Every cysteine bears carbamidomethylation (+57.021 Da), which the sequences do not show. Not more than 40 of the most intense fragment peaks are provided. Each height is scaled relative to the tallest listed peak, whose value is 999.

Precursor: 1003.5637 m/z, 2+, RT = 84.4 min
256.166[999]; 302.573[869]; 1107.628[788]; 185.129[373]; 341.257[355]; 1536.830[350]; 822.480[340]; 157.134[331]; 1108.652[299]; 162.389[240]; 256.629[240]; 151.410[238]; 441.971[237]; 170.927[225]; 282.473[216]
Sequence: IAAITNDTVATLASLAYAVK 0.90
Mods: none
Elemental formula: C90H152N22O29
Precursor mass error: +1.6 ppm
Backbone bonds with an ion: 4 of 19
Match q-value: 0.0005
Protein match: Phosphotransferase (ASPBRDRAFT_136807, A0A1L9U595)
Protein's organism: Aspergillus brasiliensis
Order taken from the database: I1-A2, I4-T5, N6-L12, A13-K20
Explained peaks:
256.166[999] b3; 302.573[869] unassigned; 1107.628[788] unassigned; 185.129[373] b2; 341.257[355] unassigned; 1536.830[350] y15; 822.480[340] y8; 157.134[331] a2; 1108.652[299] unassigned; 162.389[240] unassigned; 256.629[240] unassigned; 151.410[238] unassigned; 441.971[237] unassigned; 170.927[225] unassigned; 282.473[216] unassigned

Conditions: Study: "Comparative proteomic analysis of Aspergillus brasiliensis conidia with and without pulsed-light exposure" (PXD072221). The sample derives from Aspergillus brasiliensis CBS 101740. Experimental condition: strain: CBS 101740; material: conidia; treatment: untreated control; dose: 0 J/cm2. Digestion of the proteins employed trypsin. Instrument: Q Exactive HF.